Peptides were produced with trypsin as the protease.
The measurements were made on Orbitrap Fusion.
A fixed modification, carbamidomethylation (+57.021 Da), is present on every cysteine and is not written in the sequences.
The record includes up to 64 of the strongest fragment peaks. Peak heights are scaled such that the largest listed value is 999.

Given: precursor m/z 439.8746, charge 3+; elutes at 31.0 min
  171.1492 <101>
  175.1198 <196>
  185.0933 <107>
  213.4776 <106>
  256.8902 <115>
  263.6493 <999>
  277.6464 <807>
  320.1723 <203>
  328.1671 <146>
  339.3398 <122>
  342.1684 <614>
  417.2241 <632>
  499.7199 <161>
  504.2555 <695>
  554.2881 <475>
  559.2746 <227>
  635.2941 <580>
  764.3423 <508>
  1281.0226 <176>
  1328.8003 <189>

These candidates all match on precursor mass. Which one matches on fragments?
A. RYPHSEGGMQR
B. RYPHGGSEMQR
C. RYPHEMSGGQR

Answer: C
Counting the matched b and y ions gives 7 for A, 7 for B and 9 for C.

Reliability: confident
Marked peaks: 175.1198: y1 | 504.2555: y5 | 635.2941: y6 | 764.3423: y7 | 320.1723: b2 | 417.2241: b3 | 554.2881: b4 | 277.6464: b4^2+ | 342.1684: b5^2+